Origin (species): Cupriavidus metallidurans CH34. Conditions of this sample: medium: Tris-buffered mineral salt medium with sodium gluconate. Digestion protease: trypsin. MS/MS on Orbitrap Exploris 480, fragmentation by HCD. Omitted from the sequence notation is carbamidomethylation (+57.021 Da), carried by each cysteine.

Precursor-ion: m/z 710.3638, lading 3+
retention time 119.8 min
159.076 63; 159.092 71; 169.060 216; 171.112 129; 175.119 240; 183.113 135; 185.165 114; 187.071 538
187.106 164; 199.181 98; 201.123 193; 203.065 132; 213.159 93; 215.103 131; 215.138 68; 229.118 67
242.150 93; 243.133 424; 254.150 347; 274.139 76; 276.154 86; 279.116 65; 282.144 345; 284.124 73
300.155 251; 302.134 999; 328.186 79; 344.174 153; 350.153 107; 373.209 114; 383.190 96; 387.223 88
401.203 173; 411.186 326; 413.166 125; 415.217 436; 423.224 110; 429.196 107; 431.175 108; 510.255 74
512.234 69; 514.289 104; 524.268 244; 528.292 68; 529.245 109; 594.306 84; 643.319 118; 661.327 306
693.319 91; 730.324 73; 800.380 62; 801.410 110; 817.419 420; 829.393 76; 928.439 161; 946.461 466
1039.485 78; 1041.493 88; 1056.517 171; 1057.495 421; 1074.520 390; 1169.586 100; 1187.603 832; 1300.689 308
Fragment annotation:
| m/z | ion |
|---|---|
| 276.154 | y2 +EK |
| 423.224 | y3 +F |
| 524.268 | y4 +T |
| 661.327 | y5 +H |
| 817.419 | y7 +GV |
| 946.461 | y8 +E |
| 1074.520 | y9 +Q |
| 1187.603 | y10 +I |
| 594.306 | y10^2 |
| 1300.689 | y11 +I |
| 801.410 | y14^2 +SDV |
| 187.071 | b2 +EG |
| 300.155 | b3 +L |
| 429.196 | b4 +E |
| 730.324 | b7 +VSD |
| 829.393 | b8 +V |
| 643.319 | y5-H2O |
| 1056.517 | y9-H2O |
| 1057.495 | y9-NH3 |
| 529.245 | y9-NH3^2 |
| 1169.586 | y10-H2O |
| 169.060 | b2-H2O |
| 282.144 | b3-H2O |
| 411.186 | b4-H2O |
| 510.255 | b5-H2O |
| 159.076 | a2 |
| 401.203 | a4 |
| 171.112 | int. GL |
| 185.165 | int. VI-CO |
| 187.106 | int. VS |
| 201.123 | int. EV-CO |
| 203.065 | int. SD |
| 213.159 | int. VI |
| 215.103 | int. DV |
| 215.138 | int. LE-CO |
| 229.118 | int. EV |
| 242.150 | int. IQ |
| 243.133 | int. LE |
| 284.124 | int. VSD-H2O |
| 302.134 | int. VSD |
| 328.186 | int. DVI |
| 415.217 | int. SDVI |
| 431.175 | int. EVSD |
Peptide matches:
* EGLEVSDVIIQEGVHTFEK (99%)
Formula: C94H149N23O33; Calculated mass: 2128.0688 Da; Mass error: +0.4 ppm; Intensity explained: 80%; Protein match: Glutamate-cysteine ligase (gshA, Q1LRU8); Residues: 320-338